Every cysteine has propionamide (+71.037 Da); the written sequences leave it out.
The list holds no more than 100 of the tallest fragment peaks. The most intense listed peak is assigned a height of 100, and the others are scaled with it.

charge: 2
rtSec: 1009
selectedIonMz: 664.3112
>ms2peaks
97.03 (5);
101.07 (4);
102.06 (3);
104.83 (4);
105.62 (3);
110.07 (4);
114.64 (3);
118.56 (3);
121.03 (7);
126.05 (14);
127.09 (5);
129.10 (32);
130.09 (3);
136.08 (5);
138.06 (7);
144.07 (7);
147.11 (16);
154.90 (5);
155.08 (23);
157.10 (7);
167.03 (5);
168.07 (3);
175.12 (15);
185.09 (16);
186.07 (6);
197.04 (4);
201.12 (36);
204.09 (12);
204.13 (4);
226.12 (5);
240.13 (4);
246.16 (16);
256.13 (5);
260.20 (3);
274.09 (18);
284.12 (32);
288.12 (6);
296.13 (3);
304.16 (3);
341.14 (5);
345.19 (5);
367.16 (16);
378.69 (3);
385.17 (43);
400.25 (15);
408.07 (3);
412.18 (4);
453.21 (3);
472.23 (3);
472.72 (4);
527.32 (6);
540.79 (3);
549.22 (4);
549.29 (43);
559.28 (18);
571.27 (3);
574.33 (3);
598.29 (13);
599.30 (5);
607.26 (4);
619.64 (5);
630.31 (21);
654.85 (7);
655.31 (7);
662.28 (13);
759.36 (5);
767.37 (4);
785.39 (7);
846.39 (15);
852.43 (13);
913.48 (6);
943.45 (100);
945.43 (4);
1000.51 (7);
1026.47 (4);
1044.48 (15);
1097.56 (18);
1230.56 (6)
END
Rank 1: PGETPSEAPSEAR
Posterior probability: 99%
Other contenders: nothing close
Mods: none; Chemical formula: C54H86N16O23; Monoisotopic mass: 1326.6052 Da; Explained intensity: 47%; Bonds covered: 10 of 12; Taxon: Homo sapiens; Measured neutral mass: 1326.608 Da; Peptide ends: one end was not made by the enzyme
Annotation: 102.06 E immonium, 127.09 a2, 155.08 b2, 157.10 int PS-CO, 175.12 y1, 185.09 int PS, 246.16 y2, 256.13 a3, 284.12 b3, 288.12 int GET, 367.16 b4-H2O, 385.17 b4, 472.23 y9²⁺, 559.28 y5, 607.26 y12-NH3²⁺, 630.31 y6, 655.31 precursor-H2O²⁺, 759.36 y7, 846.39 y8, 943.45 y9, 1026.47 y10-H2O, 1044.48 y10, 1230.56 y12

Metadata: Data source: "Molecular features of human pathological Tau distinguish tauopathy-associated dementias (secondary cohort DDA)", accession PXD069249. Species: Homo sapiens. Sample details: material: brain tissue, Brodmann area 39; extract: sarkosyl-insoluble fraction; clinical group: corticobasal degeneration. Digestion: trypsin. MS/MS on Q Exactive HF, fragmentation by HCD.